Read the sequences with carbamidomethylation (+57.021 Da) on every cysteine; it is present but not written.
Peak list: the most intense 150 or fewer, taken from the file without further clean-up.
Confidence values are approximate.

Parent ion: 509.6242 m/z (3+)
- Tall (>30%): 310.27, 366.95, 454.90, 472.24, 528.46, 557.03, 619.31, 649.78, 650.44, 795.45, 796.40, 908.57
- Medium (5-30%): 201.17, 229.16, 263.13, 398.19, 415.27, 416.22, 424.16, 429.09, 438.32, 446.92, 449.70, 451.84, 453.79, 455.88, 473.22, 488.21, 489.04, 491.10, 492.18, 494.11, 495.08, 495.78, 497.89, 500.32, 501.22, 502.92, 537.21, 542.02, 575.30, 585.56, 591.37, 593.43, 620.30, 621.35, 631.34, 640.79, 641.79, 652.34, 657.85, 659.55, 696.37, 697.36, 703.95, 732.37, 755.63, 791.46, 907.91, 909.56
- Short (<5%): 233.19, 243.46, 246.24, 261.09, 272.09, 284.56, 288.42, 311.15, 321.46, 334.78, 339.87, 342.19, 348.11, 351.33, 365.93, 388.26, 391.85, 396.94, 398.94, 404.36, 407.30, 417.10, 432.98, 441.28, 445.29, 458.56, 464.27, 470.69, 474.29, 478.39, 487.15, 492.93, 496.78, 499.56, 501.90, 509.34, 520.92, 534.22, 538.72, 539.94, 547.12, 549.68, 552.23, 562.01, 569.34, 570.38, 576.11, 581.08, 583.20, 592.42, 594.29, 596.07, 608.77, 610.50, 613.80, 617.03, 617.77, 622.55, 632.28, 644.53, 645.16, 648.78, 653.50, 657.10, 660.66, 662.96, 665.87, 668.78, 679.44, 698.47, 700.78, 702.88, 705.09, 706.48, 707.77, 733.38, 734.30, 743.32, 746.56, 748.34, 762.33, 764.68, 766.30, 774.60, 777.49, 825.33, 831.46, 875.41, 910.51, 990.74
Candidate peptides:
1. VPSLGEIVLFGGNPK	0.99
Elemental formula: C71H115N17O20
Theoretical neutral mass: 1525.8504 Da
Precursor error: +0.2 ppm
Intensity explained: 49%
Protein match: Uncharacterized protein (KP509_34G001900, A0A8T2QI90)
Precursor neutral mass: 1525.851 Da
Order taken from the database: V1-I7, G12-K15
Marked peaks:
* 415.27 = y4
* 472.24 = y5
* 619.31 = y6
* 310.27 = y6++
* 732.37 = y7
* 366.95 = y7++
* 831.46 = y8
* 696.37 = b7
* 795.45 = b8
* 908.57 = b9
* 454.90 = b9++
* 528.46 = b10++
* 557.03 = b11++
* 398.19 = b8++ or y4-NH3
* 473.22 = y5 isotope
* 620.30 = y6 isotope
* 697.36 = b7 isotope
* 733.38 = y7 isotope
* 796.40 = b8 isotope
* 909.56 = b9 isotope

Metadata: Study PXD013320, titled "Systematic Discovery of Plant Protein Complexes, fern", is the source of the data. Sample source (organism): Ceratopteris richardii. Experimental condition: run type: fraction series; material: frond extract; extract: native extract, size exclusion chromatography. The digestion used trypsin. Which instrument? Orbitrap Fusion. Fragment m/z values are accurate only to about 0.5.